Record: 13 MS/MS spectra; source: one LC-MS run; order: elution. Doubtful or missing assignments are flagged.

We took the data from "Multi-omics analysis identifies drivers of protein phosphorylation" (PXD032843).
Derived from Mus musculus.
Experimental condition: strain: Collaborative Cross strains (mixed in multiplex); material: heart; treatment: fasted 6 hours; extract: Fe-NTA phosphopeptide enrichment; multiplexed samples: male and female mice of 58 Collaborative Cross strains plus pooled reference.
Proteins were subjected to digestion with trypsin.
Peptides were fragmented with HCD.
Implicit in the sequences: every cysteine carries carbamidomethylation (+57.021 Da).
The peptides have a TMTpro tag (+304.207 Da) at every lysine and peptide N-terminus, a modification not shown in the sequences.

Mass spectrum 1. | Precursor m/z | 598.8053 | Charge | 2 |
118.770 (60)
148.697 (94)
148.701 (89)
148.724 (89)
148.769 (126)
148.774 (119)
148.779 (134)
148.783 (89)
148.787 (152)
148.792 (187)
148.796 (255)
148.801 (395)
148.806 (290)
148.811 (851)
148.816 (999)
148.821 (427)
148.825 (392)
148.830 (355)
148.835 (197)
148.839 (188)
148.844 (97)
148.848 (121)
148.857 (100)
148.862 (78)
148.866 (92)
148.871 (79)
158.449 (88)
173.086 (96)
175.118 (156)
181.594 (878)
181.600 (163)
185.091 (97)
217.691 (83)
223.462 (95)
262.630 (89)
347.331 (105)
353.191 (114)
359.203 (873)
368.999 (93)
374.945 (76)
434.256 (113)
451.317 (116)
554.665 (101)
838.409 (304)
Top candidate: ETTSDPSR
Confidence in the match: outside chance, 25%
Not ruled out: something else [favoured, 75%]
Labelled peaks: y1 = 175.118, y3 = 359.203, b1 = 434.256, b5 = 838.409

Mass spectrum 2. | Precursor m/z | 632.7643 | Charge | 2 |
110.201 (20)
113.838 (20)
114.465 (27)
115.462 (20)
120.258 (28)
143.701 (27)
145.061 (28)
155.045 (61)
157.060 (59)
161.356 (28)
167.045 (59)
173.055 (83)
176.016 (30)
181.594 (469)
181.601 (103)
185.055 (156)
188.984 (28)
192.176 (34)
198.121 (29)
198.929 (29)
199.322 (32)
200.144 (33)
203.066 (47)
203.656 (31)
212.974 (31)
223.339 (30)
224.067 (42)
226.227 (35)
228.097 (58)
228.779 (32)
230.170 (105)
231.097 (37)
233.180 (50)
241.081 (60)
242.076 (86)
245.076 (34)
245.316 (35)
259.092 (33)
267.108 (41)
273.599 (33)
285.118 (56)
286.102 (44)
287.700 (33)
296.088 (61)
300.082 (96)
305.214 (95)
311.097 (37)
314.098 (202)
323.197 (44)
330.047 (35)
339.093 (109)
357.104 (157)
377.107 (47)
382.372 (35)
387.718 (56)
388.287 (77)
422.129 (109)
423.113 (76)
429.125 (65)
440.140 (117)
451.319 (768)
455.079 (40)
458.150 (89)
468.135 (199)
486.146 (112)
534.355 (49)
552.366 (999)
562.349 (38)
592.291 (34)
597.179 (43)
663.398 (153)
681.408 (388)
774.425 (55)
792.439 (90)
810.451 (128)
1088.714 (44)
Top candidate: no reliable match

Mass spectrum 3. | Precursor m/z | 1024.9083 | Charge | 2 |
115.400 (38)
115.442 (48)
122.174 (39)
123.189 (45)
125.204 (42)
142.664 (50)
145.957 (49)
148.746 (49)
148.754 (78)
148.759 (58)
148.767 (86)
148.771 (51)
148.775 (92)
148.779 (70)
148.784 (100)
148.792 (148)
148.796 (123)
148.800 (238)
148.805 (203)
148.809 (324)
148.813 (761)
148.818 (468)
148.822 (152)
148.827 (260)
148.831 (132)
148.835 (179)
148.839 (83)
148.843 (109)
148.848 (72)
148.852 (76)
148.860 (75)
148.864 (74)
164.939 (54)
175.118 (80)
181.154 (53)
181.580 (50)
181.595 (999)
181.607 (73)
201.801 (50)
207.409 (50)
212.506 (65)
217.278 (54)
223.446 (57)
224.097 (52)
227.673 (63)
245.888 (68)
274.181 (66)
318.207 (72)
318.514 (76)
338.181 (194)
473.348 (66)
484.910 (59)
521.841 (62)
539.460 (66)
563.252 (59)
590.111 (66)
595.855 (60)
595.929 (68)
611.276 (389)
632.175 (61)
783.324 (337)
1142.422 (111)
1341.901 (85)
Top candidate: EDENDDEDGDSGEYR
Confidence in the match: favoured, 80%
Not ruled out: something else [outside chance, 20%]
Labelled peaks: y1 = 175.118, y2 = 338.181, y5 = 611.276, y7 = 783.324, y10 = 1142.422

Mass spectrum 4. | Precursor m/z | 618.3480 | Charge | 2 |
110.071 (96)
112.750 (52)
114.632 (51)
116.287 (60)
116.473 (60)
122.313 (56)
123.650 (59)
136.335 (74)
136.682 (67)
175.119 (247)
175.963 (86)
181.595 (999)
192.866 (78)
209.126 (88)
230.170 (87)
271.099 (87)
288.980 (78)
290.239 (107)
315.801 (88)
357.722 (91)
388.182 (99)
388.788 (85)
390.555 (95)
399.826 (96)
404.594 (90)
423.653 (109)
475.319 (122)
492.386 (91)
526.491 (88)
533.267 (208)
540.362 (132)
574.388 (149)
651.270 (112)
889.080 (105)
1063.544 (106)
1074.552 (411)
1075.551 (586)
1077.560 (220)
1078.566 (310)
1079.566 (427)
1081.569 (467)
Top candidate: AVVEQTER
Confidence in the match: uncertain, 60%
Not ruled out: something else [uncertain, 40%]
Labelled peaks: y1 = 175.119, y3-NH3 = 388.182, b2 = 475.319, y4 = 533.267, b3 = 574.388

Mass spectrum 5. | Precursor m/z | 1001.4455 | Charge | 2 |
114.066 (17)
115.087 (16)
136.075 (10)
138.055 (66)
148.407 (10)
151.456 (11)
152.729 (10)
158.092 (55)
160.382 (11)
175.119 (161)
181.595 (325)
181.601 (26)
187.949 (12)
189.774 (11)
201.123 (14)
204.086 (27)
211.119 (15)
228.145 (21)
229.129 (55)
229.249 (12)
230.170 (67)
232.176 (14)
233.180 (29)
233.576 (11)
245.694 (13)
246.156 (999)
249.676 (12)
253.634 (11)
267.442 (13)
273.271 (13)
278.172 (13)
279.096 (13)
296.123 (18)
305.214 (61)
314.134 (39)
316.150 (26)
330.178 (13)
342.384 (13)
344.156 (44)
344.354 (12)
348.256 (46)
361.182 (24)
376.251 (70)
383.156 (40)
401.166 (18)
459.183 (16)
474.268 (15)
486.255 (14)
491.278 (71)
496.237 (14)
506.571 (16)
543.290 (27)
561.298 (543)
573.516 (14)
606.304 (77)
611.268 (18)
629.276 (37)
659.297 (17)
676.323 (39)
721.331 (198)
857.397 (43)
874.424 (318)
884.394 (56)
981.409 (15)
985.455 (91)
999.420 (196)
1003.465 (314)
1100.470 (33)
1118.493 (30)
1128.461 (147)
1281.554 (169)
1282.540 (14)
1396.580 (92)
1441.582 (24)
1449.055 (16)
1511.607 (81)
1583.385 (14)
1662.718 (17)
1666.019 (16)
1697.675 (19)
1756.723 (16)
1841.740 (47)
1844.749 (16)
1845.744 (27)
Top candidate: no peptide assigned

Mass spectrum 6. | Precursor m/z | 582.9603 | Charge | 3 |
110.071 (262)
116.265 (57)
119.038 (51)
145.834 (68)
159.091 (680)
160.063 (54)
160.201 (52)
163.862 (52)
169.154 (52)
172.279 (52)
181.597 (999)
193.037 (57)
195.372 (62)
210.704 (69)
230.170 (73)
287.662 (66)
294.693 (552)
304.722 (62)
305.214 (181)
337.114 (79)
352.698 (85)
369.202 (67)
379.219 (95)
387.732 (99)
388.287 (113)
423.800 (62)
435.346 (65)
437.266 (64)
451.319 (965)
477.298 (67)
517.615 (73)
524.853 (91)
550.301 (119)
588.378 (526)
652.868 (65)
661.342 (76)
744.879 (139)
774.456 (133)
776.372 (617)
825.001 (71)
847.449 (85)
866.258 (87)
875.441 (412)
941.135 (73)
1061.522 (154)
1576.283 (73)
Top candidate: ATDS[Phospho]DVWHK
Confidence in the match: probable, 90%
Not ruled out: nothing close
Modifications: phosphorylation on S4; Elemental formula: C62[13C]14H118N15[15N]4O25P; Error: -2.5 ppm; Order not fixed by the main ion series: A1-T2, D3-D5
Labelled peaks: imm H = 110.071, imm W = 159.091, y2 2+ = 294.693, cleaved tag = 305.214, y3-NH3 2+ = 379.219, y3 2+ = 387.732, y4 2+ = 437.266, y1 = 451.319, b2 = 477.298, precursor-H3PO4 3+ = 550.301, y2 = 588.378, b4-H3PO4 = 661.342, y3 = 774.456, b5-H3PO4 = 776.372, b6-H3PO4 = 875.441, b7-H3PO4 = 1061.522

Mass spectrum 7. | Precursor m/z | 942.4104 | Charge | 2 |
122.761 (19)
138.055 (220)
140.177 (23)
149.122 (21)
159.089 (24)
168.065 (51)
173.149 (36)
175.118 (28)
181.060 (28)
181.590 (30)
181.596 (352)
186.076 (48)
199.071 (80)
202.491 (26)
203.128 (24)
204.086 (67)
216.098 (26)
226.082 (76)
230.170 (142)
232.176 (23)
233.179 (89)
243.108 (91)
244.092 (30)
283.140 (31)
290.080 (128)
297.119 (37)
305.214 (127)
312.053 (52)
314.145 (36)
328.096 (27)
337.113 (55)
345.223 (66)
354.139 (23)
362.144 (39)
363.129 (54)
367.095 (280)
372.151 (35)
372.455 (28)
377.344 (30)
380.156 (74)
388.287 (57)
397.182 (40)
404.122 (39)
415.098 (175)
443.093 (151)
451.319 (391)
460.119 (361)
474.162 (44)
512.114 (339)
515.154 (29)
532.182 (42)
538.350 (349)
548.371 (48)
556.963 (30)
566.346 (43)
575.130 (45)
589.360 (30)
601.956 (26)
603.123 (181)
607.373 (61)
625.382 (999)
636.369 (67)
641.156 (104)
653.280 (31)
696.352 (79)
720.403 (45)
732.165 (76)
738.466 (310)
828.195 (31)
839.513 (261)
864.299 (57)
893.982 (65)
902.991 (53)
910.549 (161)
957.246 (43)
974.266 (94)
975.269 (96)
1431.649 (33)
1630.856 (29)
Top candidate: not identified

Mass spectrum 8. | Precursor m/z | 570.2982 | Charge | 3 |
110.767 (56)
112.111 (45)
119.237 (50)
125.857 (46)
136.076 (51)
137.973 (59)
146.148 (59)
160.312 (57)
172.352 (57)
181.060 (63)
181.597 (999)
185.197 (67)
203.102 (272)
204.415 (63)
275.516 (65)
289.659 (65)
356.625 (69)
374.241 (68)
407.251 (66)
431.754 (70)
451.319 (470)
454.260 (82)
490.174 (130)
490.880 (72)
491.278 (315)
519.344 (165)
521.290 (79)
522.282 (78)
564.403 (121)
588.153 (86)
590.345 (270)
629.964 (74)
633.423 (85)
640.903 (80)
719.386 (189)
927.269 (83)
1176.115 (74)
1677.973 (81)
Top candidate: DAVEQMS[Phospho]LK
Confidence in the match: probable, 95%
Not ruled out: nothing close
Modifications: phosphorylation on S7; Elemental formula: C58[13C]14H124N13[15N]4O25PS; Error: -2.1 ppm; Order not fixed by the main ion series: D1-A2, Q5-S7
Labelled peaks: y1 = 451.319, b2 = 491.278, y2 = 564.403, b3 = 590.345, y3-H3PO4 = 633.423, b4 = 719.386

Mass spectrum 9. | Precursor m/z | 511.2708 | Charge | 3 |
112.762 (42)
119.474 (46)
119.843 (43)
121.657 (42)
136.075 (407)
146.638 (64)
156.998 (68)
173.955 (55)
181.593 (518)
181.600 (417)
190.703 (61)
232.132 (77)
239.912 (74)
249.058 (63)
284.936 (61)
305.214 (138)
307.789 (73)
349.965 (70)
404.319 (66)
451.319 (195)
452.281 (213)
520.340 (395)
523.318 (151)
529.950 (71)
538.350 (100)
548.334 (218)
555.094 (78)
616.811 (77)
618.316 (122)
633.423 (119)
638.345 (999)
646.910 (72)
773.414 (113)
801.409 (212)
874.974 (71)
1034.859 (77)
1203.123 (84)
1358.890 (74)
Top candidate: FADYIS[Phospho]K
Confidence in the match: probable, 95%
Not ruled out: nothing close
Modifications: phosphorylation on S6; Elemental formula: C56[13C]14H109N10[15N]4O21P; Error: -4.9 ppm; Order not fixed by the main ion series: none
Labelled peaks: imm Y = 136.075, cleaved tag = 305.214, y1 = 451.319, b1 = 452.281, y2-H3PO4 = 520.340, b2 = 523.318, y2 = 618.316, y3-H3PO4 = 633.423, b3 = 638.345, a4 = 773.414, b4 = 801.409

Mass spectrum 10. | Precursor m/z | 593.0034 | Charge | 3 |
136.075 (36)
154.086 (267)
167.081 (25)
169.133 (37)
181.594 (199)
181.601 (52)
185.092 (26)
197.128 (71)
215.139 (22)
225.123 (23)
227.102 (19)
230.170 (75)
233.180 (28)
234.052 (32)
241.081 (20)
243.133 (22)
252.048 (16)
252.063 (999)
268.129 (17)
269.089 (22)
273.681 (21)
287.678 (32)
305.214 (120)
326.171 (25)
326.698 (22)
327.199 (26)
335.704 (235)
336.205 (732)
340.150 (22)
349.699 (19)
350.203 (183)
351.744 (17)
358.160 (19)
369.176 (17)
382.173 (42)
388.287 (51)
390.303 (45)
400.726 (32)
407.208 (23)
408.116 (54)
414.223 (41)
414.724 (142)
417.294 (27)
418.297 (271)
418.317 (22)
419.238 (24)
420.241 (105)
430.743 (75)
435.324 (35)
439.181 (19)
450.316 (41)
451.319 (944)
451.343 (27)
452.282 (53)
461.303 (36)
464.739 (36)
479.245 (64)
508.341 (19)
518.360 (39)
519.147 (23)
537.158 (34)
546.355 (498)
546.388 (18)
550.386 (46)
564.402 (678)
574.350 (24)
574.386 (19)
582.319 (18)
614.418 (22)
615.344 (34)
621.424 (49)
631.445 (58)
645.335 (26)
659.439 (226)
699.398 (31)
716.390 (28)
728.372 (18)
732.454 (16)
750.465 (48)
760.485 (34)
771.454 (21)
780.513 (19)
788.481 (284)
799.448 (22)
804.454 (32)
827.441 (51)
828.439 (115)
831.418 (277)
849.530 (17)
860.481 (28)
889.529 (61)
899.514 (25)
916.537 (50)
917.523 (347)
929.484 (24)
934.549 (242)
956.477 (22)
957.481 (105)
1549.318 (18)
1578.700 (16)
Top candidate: FYTDPVEAVK
Confidence in the match: secure, 99%
Not ruled out: nothing close
Modifications: only the fixed ones; Elemental formula: C71[13C]14H131N13[15N]4O23; Error: -4.0 ppm; Order not fixed by the main ion series: none
Labelled peaks: imm Y = 136.075, cleaved tag = 305.214, y1 = 451.319, b1 = 452.282, y2 = 550.386, b2 = 615.344, y3 = 621.424, b3 = 716.390, y4-H2O = 732.454, y4 = 750.465, b4 = 831.418, y5 = 849.530

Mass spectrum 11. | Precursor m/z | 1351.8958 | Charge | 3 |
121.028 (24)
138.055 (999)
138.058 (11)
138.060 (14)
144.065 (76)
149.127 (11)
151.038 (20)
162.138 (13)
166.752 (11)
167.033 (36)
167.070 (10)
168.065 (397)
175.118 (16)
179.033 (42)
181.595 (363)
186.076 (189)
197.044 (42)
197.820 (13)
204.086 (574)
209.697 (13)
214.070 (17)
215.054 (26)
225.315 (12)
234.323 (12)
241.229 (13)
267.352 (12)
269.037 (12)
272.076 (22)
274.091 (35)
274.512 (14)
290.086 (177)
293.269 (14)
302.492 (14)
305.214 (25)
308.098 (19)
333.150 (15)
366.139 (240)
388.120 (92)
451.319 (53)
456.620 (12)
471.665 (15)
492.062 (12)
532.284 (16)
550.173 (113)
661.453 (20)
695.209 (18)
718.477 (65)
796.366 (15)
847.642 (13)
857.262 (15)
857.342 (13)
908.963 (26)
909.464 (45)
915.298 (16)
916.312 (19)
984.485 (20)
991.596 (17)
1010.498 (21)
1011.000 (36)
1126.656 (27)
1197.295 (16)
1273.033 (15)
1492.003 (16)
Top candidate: unidentified

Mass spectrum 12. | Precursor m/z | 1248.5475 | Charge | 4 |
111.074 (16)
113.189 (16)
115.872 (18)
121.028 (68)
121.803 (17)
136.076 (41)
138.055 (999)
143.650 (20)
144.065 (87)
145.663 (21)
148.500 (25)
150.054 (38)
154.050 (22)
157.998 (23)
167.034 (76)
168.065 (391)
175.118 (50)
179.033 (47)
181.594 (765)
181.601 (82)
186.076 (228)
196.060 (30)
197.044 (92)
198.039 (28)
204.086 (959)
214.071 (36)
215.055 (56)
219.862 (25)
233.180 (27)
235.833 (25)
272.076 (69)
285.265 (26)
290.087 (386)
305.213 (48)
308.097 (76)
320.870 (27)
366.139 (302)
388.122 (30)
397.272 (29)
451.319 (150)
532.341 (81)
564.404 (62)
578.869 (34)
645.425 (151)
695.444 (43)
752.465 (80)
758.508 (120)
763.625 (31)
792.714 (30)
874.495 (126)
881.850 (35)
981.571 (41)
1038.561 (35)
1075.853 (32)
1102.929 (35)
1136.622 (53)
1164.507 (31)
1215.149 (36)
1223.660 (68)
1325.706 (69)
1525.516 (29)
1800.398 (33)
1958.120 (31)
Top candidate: no confident match

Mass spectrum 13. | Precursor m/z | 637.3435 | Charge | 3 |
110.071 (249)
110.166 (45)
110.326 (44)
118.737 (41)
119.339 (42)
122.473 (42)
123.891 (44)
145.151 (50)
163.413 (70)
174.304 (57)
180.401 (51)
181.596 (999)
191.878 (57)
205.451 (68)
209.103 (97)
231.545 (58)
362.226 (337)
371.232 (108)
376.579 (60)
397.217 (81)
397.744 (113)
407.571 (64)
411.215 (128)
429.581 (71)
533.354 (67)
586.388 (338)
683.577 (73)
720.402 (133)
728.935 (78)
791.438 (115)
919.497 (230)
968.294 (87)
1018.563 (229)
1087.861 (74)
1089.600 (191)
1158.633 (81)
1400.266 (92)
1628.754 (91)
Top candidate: S[Phospho]IVHAVQAGIFVER
Confidence in the match: probable, 90%
Not ruled out: nothing close
Modifications: phosphorylation on S1; Elemental formula: C77[13C]7H138N21[15N]2O25P; Error: -3.2 ppm; Order not fixed by the main ion series: S1-H4, G9-R14
Labelled peaks: imm H = 110.071, internal HA = 209.103, b4-H3PO4 2+ = 362.226, b5-H3PO4 2+ = 397.744, b4 2+ = 411.215, b3-H3PO4 = 586.388, y6 = 720.402, y7 = 791.438, y8 = 919.497, y9 = 1018.563, y10 = 1089.600